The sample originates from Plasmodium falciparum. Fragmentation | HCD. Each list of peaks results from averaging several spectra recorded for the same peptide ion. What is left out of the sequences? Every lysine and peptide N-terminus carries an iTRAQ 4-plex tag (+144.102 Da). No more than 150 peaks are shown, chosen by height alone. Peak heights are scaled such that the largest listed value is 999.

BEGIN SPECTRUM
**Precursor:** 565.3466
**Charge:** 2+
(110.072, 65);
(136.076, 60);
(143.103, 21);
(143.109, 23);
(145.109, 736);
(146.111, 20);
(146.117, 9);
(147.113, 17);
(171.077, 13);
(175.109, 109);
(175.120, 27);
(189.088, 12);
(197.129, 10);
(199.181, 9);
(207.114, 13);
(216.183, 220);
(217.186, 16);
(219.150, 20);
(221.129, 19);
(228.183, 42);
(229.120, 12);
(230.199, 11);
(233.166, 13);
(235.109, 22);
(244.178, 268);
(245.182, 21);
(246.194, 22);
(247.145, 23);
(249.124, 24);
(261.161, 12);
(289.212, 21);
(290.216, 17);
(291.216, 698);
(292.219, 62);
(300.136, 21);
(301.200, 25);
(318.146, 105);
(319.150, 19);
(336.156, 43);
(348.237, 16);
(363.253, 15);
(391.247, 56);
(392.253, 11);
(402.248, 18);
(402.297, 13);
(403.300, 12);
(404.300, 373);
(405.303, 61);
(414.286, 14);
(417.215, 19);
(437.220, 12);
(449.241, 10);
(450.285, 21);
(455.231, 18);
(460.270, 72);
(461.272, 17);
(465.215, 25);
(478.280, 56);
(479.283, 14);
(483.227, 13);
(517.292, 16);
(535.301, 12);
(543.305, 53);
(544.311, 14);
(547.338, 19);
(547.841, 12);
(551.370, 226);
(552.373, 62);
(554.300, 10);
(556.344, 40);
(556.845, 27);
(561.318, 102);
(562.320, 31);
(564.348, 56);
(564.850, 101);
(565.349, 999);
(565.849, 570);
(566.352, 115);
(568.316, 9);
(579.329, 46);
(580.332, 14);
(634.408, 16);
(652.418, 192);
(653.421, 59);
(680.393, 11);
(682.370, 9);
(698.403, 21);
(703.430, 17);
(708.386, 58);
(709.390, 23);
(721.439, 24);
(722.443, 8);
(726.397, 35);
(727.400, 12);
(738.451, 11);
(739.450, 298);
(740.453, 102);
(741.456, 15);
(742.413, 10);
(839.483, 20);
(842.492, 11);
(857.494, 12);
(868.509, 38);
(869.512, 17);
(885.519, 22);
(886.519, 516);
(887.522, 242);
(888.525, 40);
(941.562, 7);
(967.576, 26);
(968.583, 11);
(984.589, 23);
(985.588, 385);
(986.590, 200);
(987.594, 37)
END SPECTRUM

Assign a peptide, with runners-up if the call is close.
{"VFSTFLK": 0.99}

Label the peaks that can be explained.
145.109 → whole tag
146.111 → whole tag iso1
171.077 → int ST-H2O
189.088 → int ST
207.114 → int FS-CO
216.183 → a1
217.186 → a1 iso1
221.129 → int TF-CO
233.166 → int FL-CO
235.109 → int FS
244.178 → b1
245.182 → b1 iso1
249.124 → int TF
261.161 → int FL
291.216 → y1
292.219 → y1 iso1
318.146 → int FST-H2O
319.150 → int FST-H2O iso1
336.156 → int FST
363.253 → a2
391.247 → b2
392.253 → b2 iso1
404.300 → y2
405.303 → y2 iso1
449.241 → int STFL
450.285 → a3
460.270 → b3-H2O
461.272 → b3-H2O iso1
478.280 → b3
479.283 → b3 iso1
483.227 → int FSTF
551.370 → y3
552.373 → y3 iso1
556.344 → prec-H2O²⁺
556.845 → prec-H2O²⁺ iso1
561.318 → b4-H2O
562.320 → b4-H2O iso1
565.349 → prec²⁺
565.849 → prec²⁺ iso1
566.352 → prec²⁺ iso2
579.329 → b4
580.332 → b4 iso1
634.408 → y4-H2O
652.418 → y4
653.421 → y4 iso1
698.403 → a5
708.386 → b5-H2O
709.390 → b5-H2O iso1
721.439 → y5-H2O
722.443 → y5-H2O iso1
726.397 → b5
727.400 → b5 iso1
739.450 → y5
740.453 → y5 iso1
741.456 → y5 iso2
839.483 → b6
868.509 → y6-H2O
869.512 → y6-H2O iso1
886.519 → y6
887.522 → y6 iso1
888.525 → y6 iso2